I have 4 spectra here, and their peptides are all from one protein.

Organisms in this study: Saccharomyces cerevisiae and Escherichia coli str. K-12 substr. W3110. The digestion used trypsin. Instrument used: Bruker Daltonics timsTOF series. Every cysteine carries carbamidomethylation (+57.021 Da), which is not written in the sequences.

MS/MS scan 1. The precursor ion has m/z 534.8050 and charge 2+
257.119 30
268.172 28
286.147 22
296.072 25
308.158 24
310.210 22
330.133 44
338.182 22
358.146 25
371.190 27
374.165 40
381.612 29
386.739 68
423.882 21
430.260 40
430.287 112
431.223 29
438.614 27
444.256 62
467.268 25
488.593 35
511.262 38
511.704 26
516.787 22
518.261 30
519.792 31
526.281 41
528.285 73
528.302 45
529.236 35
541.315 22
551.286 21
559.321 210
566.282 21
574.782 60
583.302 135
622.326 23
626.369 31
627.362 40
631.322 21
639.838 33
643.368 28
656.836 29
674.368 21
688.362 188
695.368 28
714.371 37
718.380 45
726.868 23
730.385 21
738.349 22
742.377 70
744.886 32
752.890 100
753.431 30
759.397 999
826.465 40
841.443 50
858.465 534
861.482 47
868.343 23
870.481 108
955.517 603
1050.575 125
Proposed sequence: IPVAEEVGVR
Estimated confidence: 99%
Alternatives: none
Peak labels:
310.210 → b3
559.321 → y5
688.362 → y6
742.377 → y7-NH3
759.397 → y7
841.443 → y8-NH3
858.465 → y8
955.517 → y9

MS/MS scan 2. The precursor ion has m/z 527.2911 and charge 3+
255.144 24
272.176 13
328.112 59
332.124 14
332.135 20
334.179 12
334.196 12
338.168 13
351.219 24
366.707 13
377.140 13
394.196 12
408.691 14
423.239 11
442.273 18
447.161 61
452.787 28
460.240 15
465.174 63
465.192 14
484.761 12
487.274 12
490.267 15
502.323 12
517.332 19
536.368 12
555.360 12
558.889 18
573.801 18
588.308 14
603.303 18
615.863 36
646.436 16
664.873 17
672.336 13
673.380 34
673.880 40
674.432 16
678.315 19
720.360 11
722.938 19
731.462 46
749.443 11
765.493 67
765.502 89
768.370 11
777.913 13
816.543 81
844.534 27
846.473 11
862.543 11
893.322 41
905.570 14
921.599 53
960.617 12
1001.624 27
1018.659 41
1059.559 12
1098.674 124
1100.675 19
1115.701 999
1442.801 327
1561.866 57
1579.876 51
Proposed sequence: HPDDPPRPILGLPR
Estimated confidence: 99%
Alternatives: none
Peak labels:
255.144 → y2-NH3
272.176 → y2
328.112 → internal-PDD
332.135 → b3-H2O
442.273 → y4
447.161 → b4-H2O
452.787 → y8-NH3 2+
465.174 → b4
555.360 → y5
615.863 → y11 2+
664.873 → y12-NH3 2+
673.380 → y12 2+
673.880 → y12 2+ iso1
674.432 → internal-PPRPIL
678.315 → internal-PDDPPR
765.502 → y7
921.599 → y8
1001.624 → y9-NH3
1018.659 → y9
1098.674 → y10-NH3
1115.701 → y10
1442.801 → y13
1579.876 → precursor

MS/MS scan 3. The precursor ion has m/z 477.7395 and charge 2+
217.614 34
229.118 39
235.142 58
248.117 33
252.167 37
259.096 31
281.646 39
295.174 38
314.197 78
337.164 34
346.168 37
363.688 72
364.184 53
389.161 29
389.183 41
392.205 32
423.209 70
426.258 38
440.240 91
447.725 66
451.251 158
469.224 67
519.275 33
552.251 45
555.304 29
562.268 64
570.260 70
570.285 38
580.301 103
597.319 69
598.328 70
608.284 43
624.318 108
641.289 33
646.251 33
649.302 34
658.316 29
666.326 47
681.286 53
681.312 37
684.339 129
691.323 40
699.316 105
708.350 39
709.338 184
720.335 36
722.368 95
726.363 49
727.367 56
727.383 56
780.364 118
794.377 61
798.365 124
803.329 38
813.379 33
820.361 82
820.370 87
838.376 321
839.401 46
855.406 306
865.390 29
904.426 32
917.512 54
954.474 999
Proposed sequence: VEEEHRR
Estimated confidence: 95%
Alternatives: none
Peak labels:
229.118 → b2
363.688 → y5 2+
423.209 → internal-EHR
451.251 → y3-NH3
469.224 → precursor-NH3 2+
552.251 → internal-EEHR
597.319 → y4
708.350 → y5-H2O
709.338 → y5-NH3
726.363 → y5
780.364 → b6
838.376 → y6-NH3
855.406 → y6
954.474 → precursor

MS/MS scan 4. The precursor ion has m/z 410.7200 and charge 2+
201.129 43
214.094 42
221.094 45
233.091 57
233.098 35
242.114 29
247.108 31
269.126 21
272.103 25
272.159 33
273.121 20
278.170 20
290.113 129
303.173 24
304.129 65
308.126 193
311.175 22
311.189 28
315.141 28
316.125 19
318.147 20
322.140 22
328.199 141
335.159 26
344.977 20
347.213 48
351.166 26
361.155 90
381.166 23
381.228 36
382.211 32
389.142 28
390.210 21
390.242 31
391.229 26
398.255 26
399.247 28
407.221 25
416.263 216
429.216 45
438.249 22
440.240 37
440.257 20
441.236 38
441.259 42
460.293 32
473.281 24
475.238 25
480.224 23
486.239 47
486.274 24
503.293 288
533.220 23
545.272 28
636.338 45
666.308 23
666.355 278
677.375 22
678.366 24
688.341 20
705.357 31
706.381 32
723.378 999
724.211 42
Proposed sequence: PGYSAIGR
Estimated confidence: 95%
Alternatives: none
Peak labels:
221.094 → internal-GY
272.159 → internal-SAI
290.113 → internal-GYS-H2O
304.129 → internal-YSA-H2O
308.126 → internal-GYS
318.147 → b3
322.140 → internal-YSA
328.199 → y3-NH3
416.263 → y4
486.274 → y5-NH3
503.293 → y5
666.355 → y6
705.357 → y7-H2O
723.378 → y7

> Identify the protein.
Mannonate dehydratase (uxuA, Q8XEG9, Escherichia coli).

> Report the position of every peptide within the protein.
IPVAEEVGVR (220-229), HPDDPPRPILGLPR (233-246), VEEEHRR (331-337), PGYSAIGR (366-373).

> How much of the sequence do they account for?
Sequence coverage is 10% (39 of 394 residues).